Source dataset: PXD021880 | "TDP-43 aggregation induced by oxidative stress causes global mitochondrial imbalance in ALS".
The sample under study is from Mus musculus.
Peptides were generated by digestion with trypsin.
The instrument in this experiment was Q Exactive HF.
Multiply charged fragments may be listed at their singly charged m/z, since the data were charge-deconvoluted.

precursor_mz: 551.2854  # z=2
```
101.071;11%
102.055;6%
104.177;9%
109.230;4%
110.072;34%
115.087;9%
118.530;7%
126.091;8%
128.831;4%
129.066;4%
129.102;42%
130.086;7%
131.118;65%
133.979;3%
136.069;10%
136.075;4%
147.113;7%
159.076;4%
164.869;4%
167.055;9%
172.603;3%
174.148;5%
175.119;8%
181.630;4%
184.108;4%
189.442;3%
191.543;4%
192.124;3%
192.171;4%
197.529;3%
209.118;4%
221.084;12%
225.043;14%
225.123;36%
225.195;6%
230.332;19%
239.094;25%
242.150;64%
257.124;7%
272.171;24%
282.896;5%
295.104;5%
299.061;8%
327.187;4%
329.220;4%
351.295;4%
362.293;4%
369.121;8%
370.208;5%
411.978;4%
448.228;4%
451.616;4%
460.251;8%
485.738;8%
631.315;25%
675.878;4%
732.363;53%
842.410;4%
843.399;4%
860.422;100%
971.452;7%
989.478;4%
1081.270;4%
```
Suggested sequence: IQQTGNTSPR (prob. 99%)
Chemical formula: C44H76N16O17
Intensity explained: 47%
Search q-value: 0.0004
Neutral mass: 1100.556 Da
Residues the ladder does not order: I1-Q2, G5-N6, T7-S8
Peaks accounted for:
  101.071 imm Q
  159.076 int TG
  175.119 y1
  225.123 b2-NH3
  242.150 b2
  257.124 int QQ
  272.171 y2
  370.208 b3
  460.251 y4
  485.738 y9-H2O²⁺
  631.315 y6
  732.363 y7
  842.410 y8-H2O
  843.399 y8-NH3
  860.422 y8
  971.452 y9-NH3